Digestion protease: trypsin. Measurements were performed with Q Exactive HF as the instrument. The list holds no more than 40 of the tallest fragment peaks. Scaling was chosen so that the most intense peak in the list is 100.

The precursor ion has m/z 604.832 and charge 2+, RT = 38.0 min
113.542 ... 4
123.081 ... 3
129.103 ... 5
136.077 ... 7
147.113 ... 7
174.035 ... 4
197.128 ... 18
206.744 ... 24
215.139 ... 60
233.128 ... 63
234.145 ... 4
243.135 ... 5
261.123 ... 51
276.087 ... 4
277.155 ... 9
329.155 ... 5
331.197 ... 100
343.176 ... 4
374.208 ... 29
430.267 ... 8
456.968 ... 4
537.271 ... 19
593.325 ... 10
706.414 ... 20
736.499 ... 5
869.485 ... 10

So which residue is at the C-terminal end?
K = lysine.

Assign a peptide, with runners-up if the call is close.
EIPYIYVPSK [high]

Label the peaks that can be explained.
147.113 (y1+); 234.145 (y2+); 331.197 (y3+); 430.267 (y4+); 593.325 (y5+); 706.414 (y6+); 869.485 (y7+); 243.135 (b2+); 129.103 (y1-H2O+); 215.139 (a2+); 197.128 (internal VP); 233.128 (internal PY-CO); 261.123 (internal PY); 277.155 (internal YI); 374.208 (internal IPY); 537.271 (internal PYIY); 136.077 (Y immonium)

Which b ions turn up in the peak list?
b2.